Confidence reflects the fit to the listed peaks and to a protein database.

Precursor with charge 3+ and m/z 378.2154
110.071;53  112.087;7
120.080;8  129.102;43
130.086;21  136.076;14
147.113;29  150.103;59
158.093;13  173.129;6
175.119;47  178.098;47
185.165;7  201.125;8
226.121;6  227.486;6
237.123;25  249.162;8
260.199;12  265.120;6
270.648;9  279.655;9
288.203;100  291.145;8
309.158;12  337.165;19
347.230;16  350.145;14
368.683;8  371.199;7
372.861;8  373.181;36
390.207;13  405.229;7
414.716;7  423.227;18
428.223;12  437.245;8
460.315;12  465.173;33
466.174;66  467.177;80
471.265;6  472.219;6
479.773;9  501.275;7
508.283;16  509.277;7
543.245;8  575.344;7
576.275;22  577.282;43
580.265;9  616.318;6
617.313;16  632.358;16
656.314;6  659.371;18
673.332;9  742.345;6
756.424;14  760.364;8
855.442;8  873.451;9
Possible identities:
* RTDKGDLSLK (prob. 0.99)
Mods: none
Error: -0.4 ppm
Share of listed intensity explained: 24%
Bonds covered: 7 of 9
Protein: Tumor-associated calcium signal transducer 2 (TACSTD2, F1MSN2)
Protein positions: 131-140
Neutral mass: 1131.624 Da
Annotation:
110.071;53[unassigned]  112.087;7[imm. R-NH3]
120.080;8[unassigned]  129.102;43[y1-H2O]
130.086;21[y1-NH3]  136.076;14[unassigned]
147.113;29[y1]  150.103;59[unassigned]
158.093;13[unassigned]  173.129;6[unassigned]
175.119;47[unassigned]  178.098;47[unassigned]
185.165;7[unassigned]  201.125;8[unassigned]
226.121;6[unassigned]  227.486;6[unassigned]
237.123;25[unassigned]  249.162;8[unassigned]
260.199;12[y2]  265.120;6[unassigned]
270.648;9[b5-H2O(2+)]  279.655;9[b5(2+)]
288.203;100[unassigned]  291.145;8[unassigned]
309.158;12[unassigned]  337.165;19[b6(2+)]
347.230;16[y3]  350.145;14[unassigned]
368.683;8[unassigned]  371.199;7[unassigned]
372.861;8[unassigned]  373.181;36[b3]
390.207;13[unassigned]  405.229;7[unassigned]
414.716;7[unassigned]  423.227;18[unassigned]
428.223;12[b8-H2O(2+)]  437.245;8[unassigned]
460.315;12[y4]  465.173;33[unassigned]
466.174;66[unassigned]  467.177;80[unassigned]
471.265;6[unassigned]  472.219;6[unassigned]
479.773;9[y9-H2O(2+)]  501.275;7[b4]
508.283;16[unassigned]  509.277;7[unassigned]
543.245;8[unassigned]  575.344;7[y5]
576.275;22[unassigned]  577.282;43[unassigned]
580.265;9[unassigned]  616.318;6[unassigned]
617.313;16[unassigned]  632.358;16[y6]
656.314;6[unassigned]  659.371;18[unassigned]
673.332;9[b6]  742.345;6[unassigned]
756.424;14[unassigned]  760.364;8[unassigned]
855.442;8[b8-H2O]  873.451;9[b8]

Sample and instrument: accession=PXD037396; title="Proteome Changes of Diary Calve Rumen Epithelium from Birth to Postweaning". The sample is from Bos taurus. Conditions of this sample: strain: Holstein; material: rumen epithelium. The digest was prepared with trypsin. MS2 spectra: HCD, acquired on Q Exactive HF.